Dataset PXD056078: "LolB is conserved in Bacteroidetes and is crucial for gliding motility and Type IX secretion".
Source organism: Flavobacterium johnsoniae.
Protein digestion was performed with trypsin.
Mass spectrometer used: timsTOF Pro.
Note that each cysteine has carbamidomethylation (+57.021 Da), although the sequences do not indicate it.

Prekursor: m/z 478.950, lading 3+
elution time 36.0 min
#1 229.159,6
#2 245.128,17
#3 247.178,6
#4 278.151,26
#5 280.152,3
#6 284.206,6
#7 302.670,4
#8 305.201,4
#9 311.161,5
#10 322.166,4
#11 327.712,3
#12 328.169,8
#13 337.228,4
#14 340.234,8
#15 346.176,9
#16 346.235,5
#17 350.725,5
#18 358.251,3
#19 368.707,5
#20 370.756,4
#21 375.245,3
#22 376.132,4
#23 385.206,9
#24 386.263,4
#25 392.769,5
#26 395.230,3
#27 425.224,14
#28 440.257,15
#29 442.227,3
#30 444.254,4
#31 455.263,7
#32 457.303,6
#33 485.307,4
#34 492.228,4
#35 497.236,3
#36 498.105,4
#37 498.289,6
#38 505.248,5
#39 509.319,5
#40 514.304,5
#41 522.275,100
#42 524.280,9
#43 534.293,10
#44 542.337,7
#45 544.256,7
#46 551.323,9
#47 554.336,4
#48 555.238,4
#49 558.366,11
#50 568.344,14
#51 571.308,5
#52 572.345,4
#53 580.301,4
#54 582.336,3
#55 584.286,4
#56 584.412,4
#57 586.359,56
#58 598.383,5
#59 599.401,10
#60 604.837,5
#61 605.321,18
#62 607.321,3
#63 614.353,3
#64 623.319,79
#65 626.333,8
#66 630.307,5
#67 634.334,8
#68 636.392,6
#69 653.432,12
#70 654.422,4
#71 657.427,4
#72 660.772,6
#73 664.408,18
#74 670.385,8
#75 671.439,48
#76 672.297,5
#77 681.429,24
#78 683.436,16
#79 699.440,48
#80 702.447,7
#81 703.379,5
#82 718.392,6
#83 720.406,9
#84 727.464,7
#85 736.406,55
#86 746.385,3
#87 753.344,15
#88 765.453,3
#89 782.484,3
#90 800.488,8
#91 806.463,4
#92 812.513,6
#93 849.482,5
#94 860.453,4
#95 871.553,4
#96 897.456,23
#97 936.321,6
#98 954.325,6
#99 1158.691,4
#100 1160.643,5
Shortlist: {"KKDLTIITPFMK": "99%"}
Intensity explained: 48%
Cleavages seen: 7 of 11
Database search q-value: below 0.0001
Peak assignments: 245.128 internal-PF; 278.151 y2; 346.176 internal-TPF; 368.707 y6^2+; 425.224 y3; 485.307 b4; 505.248 y4-17; 522.275 y4; 568.344 b5-18; 586.359 b5; 605.321 y5-18; 623.319 y5; 681.429 b6-18; 699.440 b6; 718.392 y6-18; 736.406 y6; 812.513 b7; 849.482 y7; 1160.643 y10-18